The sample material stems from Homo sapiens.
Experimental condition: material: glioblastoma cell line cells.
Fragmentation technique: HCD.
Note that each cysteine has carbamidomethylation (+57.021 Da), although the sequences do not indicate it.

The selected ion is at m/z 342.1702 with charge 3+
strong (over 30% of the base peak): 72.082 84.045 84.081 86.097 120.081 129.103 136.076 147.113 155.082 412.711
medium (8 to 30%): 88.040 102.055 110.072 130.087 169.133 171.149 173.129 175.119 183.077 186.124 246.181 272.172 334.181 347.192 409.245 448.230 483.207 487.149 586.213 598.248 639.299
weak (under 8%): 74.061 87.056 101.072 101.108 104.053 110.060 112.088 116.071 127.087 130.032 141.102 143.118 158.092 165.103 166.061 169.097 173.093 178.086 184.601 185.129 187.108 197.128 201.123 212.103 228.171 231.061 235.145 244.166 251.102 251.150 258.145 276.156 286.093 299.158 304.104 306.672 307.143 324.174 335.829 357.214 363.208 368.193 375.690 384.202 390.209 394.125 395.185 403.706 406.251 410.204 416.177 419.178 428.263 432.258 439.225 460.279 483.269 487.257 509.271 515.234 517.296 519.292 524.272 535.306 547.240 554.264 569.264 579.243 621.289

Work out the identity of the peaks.
72.082 = V immonium; 74.061 = y1++; 84.045 = E-H2O immonium; 84.081 = K-NH3 immonium; 88.040 = D immonium; 101.108 = K immonium; 102.055 = a1+; 129.103 = y1-H2O+; 130.087 = y1-NH3+; 136.076 = Y immonium; 147.113 = y1+; 173.093 = a2+; 183.077 = b2-H2O+; 184.601 = b4-H2O++; 228.171 = y2-H2O+; 246.181 = y2+; 299.158 = y8+++; 368.193 = b4-H2O+; 375.690 = y6-NH3++; 384.202 = y6++; 394.125 = DDY internal; 403.706 = y7-H2O++; 409.245 = y3+; 412.711 = y7++; 416.177 = GKDD internal; 439.225 = y8-H2O++; 448.230 = y8++; 524.272 = y4+; 598.248 = b6-H2O+; 621.289 = y5-H2O+; 639.299 = y5+

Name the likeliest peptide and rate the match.
EAGKDDYVK, 0.99